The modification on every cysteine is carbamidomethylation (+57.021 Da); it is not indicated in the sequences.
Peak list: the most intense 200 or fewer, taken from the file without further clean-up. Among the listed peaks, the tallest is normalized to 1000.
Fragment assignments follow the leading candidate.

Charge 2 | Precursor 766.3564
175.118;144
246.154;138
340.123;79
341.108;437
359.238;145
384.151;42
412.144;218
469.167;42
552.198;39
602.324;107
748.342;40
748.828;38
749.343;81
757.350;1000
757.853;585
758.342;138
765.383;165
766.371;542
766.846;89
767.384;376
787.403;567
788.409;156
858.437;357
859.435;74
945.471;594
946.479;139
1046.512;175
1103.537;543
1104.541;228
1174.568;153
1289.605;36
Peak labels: 175.12 y1, 246.15 y2, 359.24 y3, 602.32 y5, 787.40 y7, 858.44 y8, 945.47 y9, 1046.51 y10, 1103.54 y11, 1174.57 y12, 1289.61 y13, 340.12 b3-H2O, 341.11 b3-NH3, 412.14 b4-NH3, 469.17 b5-NH3, 757.35 precursor-H2O^2, 757.85 precursor-H2O^2 iso1, 788.41 y7 iso1, 859.44 y8 iso1, 946.48 y9 iso1, 1104.54 y11 iso1
Suggested sequence: QNDAGTSAGQQDIAR - very strong, 99%
PTMs: none
Share of listed intensity explained: 79%
Bond coverage: 11 of 14
Precursor neutral mass: 1530.698 Da
Order not shown by the fragments: Q1-N2, G9-Q10, Q11-D12

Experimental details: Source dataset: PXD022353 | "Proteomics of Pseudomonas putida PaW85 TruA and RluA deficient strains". Species of origin: Pseudomonas putida KT2440. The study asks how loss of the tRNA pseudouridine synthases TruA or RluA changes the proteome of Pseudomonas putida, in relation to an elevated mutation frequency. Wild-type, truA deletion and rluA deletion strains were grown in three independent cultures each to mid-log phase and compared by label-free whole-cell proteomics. Sample details: strain: PaW85 (KT2440 isogenic); material: whole cells; genotype: truA deletion; medium: M9 glucose + casamino acids; time: mid-log phase. Cleaved with trypsin. Mass spectrometer: LTQ Orbitrap XL.